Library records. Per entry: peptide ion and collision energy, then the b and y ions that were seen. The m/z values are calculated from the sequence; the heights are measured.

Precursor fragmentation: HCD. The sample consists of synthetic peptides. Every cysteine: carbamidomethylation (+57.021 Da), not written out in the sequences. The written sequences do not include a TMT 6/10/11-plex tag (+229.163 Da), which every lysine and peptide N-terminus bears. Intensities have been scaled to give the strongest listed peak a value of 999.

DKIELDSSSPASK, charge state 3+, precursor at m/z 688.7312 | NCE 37
316.202 ... 200 [y4++]
345.197 ... 180 [b1+]
351.731 ... 110 [b2++]
359.718 ... 30 [y5++]
376.276 ... 230 [y1+]
408.273 ... 120 [b3++]
463.308 ... 480 [y2+]
472.794 ... 559 [b4++]
529.337 ... 120 [b5++]
534.345 ... 320 [y3+]
586.850 ... 999 [b6++]
630.366 ... 250 [b7++]
631.398 ... 979 [y4+]
673.882 ... 240 [b8++]
702.455 ... 50 [b2+]
717.398 ... 190 [b9++]
718.430 ... 280 [y5+]
801.443 ... 30 [b11++]
805.462 ... 120 [y6+]
815.539 ... 40 [b3+]
844.959 ... 20 [b12++]
860.498 ... 70 [y12++]
892.494 ... 320 [y7+]
944.582 ... 100 [b4+]
1007.521 ... 100 [y8+]
1057.666 ... 30 [b5+]
1120.605 ... 70 [y9+]
1172.693 ... 110 [b6+]
1249.647 ... 40 [y10+]
1259.725 ... 40 [b7+]
1346.757 ... 30 [b8+]
1362.731 ... 20 [y11+]
1433.789 ... 30 [b9+]
1601.879 ... 10 [b11+]

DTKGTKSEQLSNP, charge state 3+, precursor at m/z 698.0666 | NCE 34
116.071 ... 999 [y1+]
230.114 ... 208 [y2+]
317.146 ... 42 [y3+]
345.197 ... 458 [b1+]
402.255 ... 42 [b3++]
659.919 ... 208 [b6++]
703.435 ... 83 [b7++]
767.956 ... 375 [b8++]
823.978 ... 42 [y11++]
831.985 ... 708 [b9++]
874.501 ... 375 [y12++]
888.527 ... 500 [b10++]
932.043 ... 416 [b11++]
989.065 ... 541 [b12++]

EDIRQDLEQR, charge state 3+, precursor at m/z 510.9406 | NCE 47
175.119 ... 370 [y1+]
303.178 ... 420 [y2+]
359.213 ... 270 [b1+]
372.216 ... 70 [b4++]
432.220 ... 70 [y3+]
436.245 ... 20 [b5++]
472.749 ... 20 [y7++]
474.240 ... 999 [b2+]
493.759 ... 300 [b6++]
529.291 ... 150 [y8++]
545.304 ... 240 [y4+]
550.301 ... 20 [b7++]
587.324 ... 90 [b3+]
614.822 ... 20 [b8++]
660.331 ... 90 [y5+]
743.425 ... 10 [b4+]
788.390 ... 90 [y6+]

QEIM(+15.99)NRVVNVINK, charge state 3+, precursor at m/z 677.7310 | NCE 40
302.205 ... 23 [y3++]
358.229 ... 636 [b1+]
376.276 ... 681 [y1+]
487.271 ... 954 [b2+]
490.319 ... 999 [y2+]
509.271 ... 68 [b6++]
585.880 ... 68 [y8++]
600.355 ... 659 [b3+]
603.403 ... 726 [y3+]
642.901 ... 204 [y9++]
665.361 ... 159 [b9++]
702.471 ... 295 [y4+]
714.895 ... 45 [b10++]
747.391 ... 114 [b4+]
816.514 ... 431 [y5+]
915.582 ... 318 [y6+]
1014.651 ... 182 [y7+]

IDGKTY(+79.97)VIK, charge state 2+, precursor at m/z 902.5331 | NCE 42
343.254 ... 260 [b1+]
376.276 ... 999 [y1+]
436.784 ... 20 [b4++]
458.281 ... 989 [b2+]
487.308 ... 50 [b5++]
489.360 ... 350 [y2+]
515.303 ... 80 [b3+]
588.428 ... 180 [y3+]
608.823 ... 50 [b6++]
645.385 ... 20 [y6++]
658.357 ... 40 [b7++]
673.896 ... 190 [y7++]
731.410 ... 50 [y8++]
831.458 ... 60 [y4+]
872.561 ... 160 [b4+]
932.506 ... 100 [y5+]
1216.638 ... 30 [b6+]
1315.706 ... 20 [b7+]
1346.785 ... 30 [y7+]

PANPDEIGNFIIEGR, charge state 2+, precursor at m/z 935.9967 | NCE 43
175.119 ... 500 [y1+]
232.140 ... 999 [y2+]
327.223 ... 70 [b1+]
361.183 ... 150 [y3+]
398.260 ... 709 [b2+]
474.267 ... 150 [y4+]
512.303 ... 829 [b3+]
587.351 ... 120 [y5+]
609.356 ... 50 [b4+]
724.383 ... 360 [b5+]
734.420 ... 90 [y6+]
848.462 ... 40 [y7+]
853.425 ... 410 [b6+]
905.484 ... 110 [y8+]
966.509 ... 60 [b7+]
1018.568 ... 120 [y9+]
1023.531 ... 70 [b8+]
1137.574 ... 140 [b9+]
1147.611 ... 250 [y10+]
1262.638 ... 30 [y11+]
1284.642 ... 30 [b10+]
1359.690 ... 110 [y12+]
1473.733 ... 20 [y13+]

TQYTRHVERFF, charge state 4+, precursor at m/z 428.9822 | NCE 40
166.086 ... 190 [y1+]
313.155 ... 180 [y2+]
331.218 ... 999 [b1+]
417.716 ... 250 [y6++]
440.248 ... 519 [b5++]
459.276 ... 579 [b2+]
469.256 ... 350 [y3+]
495.767 ... 100 [y7++]
508.777 ... 180 [b6++]
546.291 ... 360 [y8++]
598.298 ... 979 [y4+]
622.340 ... 130 [b3+]
622.833 ... 80 [b8++]
627.823 ... 190 [y9++]
697.367 ... 440 [y5+]
723.387 ... 130 [b4+]
834.426 ... 240 [y6+]

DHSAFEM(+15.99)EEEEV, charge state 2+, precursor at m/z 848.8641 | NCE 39
118.086 ... 150 [y1+]
345.197 ... 609 [b1+]
458.722 ... 729 [b6++]
482.256 ... 529 [b2+]
532.239 ... 340 [b7++]
569.288 ... 659 [b3+]
596.761 ... 90 [b8++]
640.325 ... 999 [b4+]
661.282 ... 20 [b9++]
787.394 ... 420 [b5+]
916.436 ... 330 [b6+]
1063.472 ... 20 [b7+]
1192.514 ... 10 [b8+]